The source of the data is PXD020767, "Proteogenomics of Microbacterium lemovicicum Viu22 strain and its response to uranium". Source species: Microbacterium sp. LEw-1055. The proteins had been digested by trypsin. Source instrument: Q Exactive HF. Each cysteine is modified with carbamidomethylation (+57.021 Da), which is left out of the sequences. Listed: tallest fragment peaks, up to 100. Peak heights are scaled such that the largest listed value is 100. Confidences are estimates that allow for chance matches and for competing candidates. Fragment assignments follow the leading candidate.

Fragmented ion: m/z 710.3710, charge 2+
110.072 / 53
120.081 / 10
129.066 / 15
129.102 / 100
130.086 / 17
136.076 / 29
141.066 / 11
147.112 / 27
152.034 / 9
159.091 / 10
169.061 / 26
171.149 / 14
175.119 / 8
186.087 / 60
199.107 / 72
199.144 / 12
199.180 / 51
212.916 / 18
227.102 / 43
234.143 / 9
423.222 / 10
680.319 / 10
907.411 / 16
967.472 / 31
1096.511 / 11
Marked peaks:
147.112,y1
423.222,y3
680.319,y5
967.472,y8
1096.511,y9
129.102,y1-H2O
130.086,y1-NH3
199.180,a2
120.081,imm F
Putative peptide: IIPESTVEQFEK
Estimated confidence: fairly confident
Elemental formula: C64H102N14O22 | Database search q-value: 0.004 | Measured neutral mass: 1418.727 Da